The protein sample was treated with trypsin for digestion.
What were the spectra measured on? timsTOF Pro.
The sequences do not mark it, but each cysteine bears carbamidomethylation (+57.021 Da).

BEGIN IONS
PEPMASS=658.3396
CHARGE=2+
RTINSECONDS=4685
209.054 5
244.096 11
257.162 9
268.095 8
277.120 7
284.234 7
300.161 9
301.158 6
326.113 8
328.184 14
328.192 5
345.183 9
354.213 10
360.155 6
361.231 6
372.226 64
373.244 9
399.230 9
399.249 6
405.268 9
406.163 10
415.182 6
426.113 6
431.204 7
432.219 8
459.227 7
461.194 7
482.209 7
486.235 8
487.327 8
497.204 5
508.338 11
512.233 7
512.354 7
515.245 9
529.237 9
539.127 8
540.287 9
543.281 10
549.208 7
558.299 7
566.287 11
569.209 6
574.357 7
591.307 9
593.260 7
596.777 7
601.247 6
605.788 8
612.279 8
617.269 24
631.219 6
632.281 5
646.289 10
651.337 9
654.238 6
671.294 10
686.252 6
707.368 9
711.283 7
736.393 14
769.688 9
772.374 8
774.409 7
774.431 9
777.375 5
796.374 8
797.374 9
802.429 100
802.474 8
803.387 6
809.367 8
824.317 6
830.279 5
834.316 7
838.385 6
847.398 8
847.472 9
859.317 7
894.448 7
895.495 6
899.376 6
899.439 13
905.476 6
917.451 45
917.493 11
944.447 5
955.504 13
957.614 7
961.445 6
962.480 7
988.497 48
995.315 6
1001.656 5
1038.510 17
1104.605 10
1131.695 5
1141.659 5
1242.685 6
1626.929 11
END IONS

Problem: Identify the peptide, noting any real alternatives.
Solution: DVLADPFWPQK
Estimated probability: 0.99

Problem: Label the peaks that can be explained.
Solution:
m/z 257.162: y(2)-H2O+
m/z 328.184: b(3)+
m/z 354.213: y(3)-H2O+
m/z 360.155: internal DPF
m/z 372.226: y(3)+
m/z 399.230: b(4)+
m/z 431.204: internal PFW
m/z 459.227: y(7)++
m/z 486.235: y(8)-NH3++
m/z 558.299: y(4)+
m/z 802.429: y(6)+
m/z 899.439: y(7)-H2O+
m/z 917.451: y(7)+
m/z 944.447: b(8)+
m/z 988.497: y(8)+